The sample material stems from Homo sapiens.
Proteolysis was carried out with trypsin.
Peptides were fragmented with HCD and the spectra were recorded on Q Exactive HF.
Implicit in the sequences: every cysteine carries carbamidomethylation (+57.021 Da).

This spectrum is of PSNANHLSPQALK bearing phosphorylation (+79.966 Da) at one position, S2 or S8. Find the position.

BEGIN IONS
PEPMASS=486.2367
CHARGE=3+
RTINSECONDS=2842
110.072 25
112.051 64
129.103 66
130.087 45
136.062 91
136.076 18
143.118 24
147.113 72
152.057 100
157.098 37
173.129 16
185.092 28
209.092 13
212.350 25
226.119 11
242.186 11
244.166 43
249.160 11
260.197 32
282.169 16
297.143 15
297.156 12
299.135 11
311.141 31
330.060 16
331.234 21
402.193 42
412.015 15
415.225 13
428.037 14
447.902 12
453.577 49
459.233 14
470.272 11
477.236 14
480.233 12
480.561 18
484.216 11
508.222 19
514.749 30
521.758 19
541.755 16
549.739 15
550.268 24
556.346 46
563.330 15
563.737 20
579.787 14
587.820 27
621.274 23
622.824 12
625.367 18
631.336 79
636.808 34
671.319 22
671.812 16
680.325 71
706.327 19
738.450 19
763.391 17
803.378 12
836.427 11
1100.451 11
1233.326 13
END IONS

S8 fits b2 at 185.092, b6++ at 311.141 and y11++ at 636.808; the alternative, S2, fails to. The peptide is PSNANHLS(ph)PQALK, with the modification on S8.

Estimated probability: 99%
Annotated peaks:
110.072	imm(H)
129.103	y1-H2O
130.087	y1-NH3
147.113	y1
157.098	a2
185.092	b2
226.119	int PQ
242.186	y2-H2O
260.197	y2
297.156	int PQA
299.135	b3
311.141	b6++
331.234	y3
402.193	b8-H3PO4++
453.577	precursor-H3PO4+++
480.233	precursor-H2O+++
480.561	precursor-NH3+++
484.216	b5
514.749	b10-H3PO4++
550.268	b11-H3PO4++
556.346	y5
563.737	b10++
579.787	y10++
587.820	y11-H3PO4++
621.274	b6
625.367	y6-H3PO4
631.336	y12-H3PO4++
636.808	y11++
671.319	y12-H2O++
671.812	y12-NH3++
680.325	y12++
738.450	y7-H3PO4
803.378	b8-H3PO4
836.427	y7